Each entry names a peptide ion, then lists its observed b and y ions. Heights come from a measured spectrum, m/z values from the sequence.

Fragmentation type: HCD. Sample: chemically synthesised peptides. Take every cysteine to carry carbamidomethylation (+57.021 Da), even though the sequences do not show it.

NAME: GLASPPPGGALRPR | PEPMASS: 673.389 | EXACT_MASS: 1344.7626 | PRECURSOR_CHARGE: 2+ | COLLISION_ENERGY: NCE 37
171.11[360] b2
175.12[150] y1
242.15[300] b3
272.17[120] y2
329.18[130] b4
412.25[430] y8(2+)
426.23[40] b5
460.77[1000] y9(2+)
509.30[820] y10(2+)
552.82[140] y11(2+)
588.34[50] y12(2+)
726.44[60] y7
823.49[400] y8
920.54[500] y9
1017.60[320] y10
END

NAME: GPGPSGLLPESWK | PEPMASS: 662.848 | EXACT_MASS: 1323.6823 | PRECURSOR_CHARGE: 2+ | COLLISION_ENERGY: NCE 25
147.11[110] y1
155.08[180] b2
212.10[120] b3
309.16[30] b4
333.19[90] y2
396.19[90] b5
420.22[200] y3
453.21[40] b6
557.30[790] y10(2+)
566.29[120] b7
585.81[450] y11(2+)
634.34[450] y12(2+)
646.32[1000] y5
679.38[500] b8
759.40[380] y6
872.49[130] y7
905.47[120] b10
929.51[310] y8
992.50[100] b11
1016.54[200] y9
1113.59[170] y10
1170.62[540] y11
1178.58[90] b12
END

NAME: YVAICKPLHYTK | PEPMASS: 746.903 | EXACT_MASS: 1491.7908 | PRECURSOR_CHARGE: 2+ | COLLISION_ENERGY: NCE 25
147.11[350] y1
248.16[175] y2
263.14[350] b2
334.18[525] b3
411.22[175] y3
447.26[75] b4
523.78[75] y8(2+)
541.79[50] b9(2+)
548.28[125] y4
580.32[175] y9(2+)
607.29[50] b5
615.84[1000] y10(2+)
623.33[75] b10(2+)
661.37[25] y5
665.37[125] y11(2+)
673.85[175] b11(2+)
735.39[50] b6
758.42[450] y6
886.51[175] y7
945.52[50] b8
1046.55[475] y8
1082.58[150] b9
1159.63[175] y9
1230.67[350] y10
1245.64[125] b10
END

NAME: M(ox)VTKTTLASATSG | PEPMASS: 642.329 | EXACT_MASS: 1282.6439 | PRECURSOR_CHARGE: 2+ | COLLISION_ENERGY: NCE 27
163.07[821] y2
247.11[393] b2
264.12[1000] y3
335.16[125] y4
348.16[196] b3
396.22[54] b7(2+)
422.19[161] y5
431.74[339] b8(2+)
475.25[982] b9(2+)
476.25[54] b4
510.77[571] b10(2+)
561.30[839] b11(2+)
577.30[71] b5
604.81[54] b12(2+)
606.31[54] y7
678.35[107] b6
791.43[375] b7
862.47[732] b8
949.50[428] b9
1020.54[750] b10
1037.55[196] y11
1121.59[161] b11
END

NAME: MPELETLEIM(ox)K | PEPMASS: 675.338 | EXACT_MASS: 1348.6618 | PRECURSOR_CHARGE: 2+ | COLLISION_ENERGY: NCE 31
147.11[200] y1
229.10[170] b2
294.15[360] y2
358.14[590] b3
407.23[290] y3
471.23[110] b4
536.27[190] y4
600.27[100] b5
609.82[1000] y10(2+)
649.36[140] y5
701.32[30] b6
750.41[350] y6
879.45[500] y7
943.44[120] b8
992.53[520] y8
1121.58[400] y9
1218.63[210] y10
END

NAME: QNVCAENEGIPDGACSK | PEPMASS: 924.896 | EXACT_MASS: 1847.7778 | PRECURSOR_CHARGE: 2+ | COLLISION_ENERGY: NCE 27
234.14[20] y2
243.11[100] b2
342.18[100] b3
394.18[90] y3
465.21[70] y4
502.21[20] b4
522.23[120] y5
573.24[20] b5
637.26[20] y6
702.29[30] b6
734.31[1000] y7
754.31[10] y14(2+)
816.33[10] b7
847.40[40] y8
904.42[140] y9
945.37[20] b8
1002.39[30] b9
1033.46[50] y10
1115.48[80] b10
1147.50[100] y11
1276.55[80] y12
1347.58[80] y13
1507.62[110] y14
1606.68[40] y15
END

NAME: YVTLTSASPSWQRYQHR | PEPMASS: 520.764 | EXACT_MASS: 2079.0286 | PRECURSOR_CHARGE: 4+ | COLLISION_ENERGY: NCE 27
175.12[40] y1
263.14[90] b2
364.19[40] b3
419.88[340] y9(3+)
444.23[20] y6(2+)
448.89[80] y10(3+)
477.27[20] b4
537.27[80] y7(2+)
578.32[10] b5
580.79[170] y8(2+)
629.32[1000] y9(2+)
665.35[20] b6
672.83[340] y10(2+)
708.35[130] y11(2+)
736.39[20] b7
751.87[170] y12(2+)
802.39[270] y13(2+)
858.93[10] y14(2+)
END